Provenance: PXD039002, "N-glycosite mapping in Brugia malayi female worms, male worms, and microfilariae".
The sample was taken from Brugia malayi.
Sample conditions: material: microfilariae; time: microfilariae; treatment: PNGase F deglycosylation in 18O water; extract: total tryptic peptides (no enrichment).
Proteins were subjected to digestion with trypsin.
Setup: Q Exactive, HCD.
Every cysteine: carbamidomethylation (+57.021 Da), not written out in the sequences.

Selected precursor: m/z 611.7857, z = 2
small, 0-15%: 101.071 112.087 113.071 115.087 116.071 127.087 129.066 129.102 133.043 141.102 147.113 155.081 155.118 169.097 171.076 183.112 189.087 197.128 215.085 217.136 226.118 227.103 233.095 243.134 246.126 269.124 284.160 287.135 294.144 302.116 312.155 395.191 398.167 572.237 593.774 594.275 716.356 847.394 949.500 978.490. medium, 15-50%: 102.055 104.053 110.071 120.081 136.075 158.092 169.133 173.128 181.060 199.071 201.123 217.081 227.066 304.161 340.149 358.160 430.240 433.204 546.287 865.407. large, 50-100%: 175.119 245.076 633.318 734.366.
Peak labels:
175.119 y1
304.161 y2
433.204 y3
546.287 y4
633.318 y5
734.366 y6
865.407 y7
978.490 y8
245.076 b2
358.160 b3
158.092 y1-17
287.135 y2-17
716.356 y6-18
847.394 y7-18
227.066 b2-18
340.149 b3-18
572.237 b5-18
102.055 a1
217.081 a2
171.076 int TS-18
173.128 int SL-28
183.112 int SL-18
189.087 int TS
201.123 int SL
215.085 int MT-18
233.095 int MT
243.134 int LE
104.053 imm(M)
112.087 imm(R-17)
Peptide: EDLMTSLEER
Assignment confidence: 0.99
Not ruled out: nothing close
Molecular formula: C49H83N13O21S | Precursor mass error: +1.7 ppm | Intensity explained: 64% | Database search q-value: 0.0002 | Protein's organism: Brugia malayi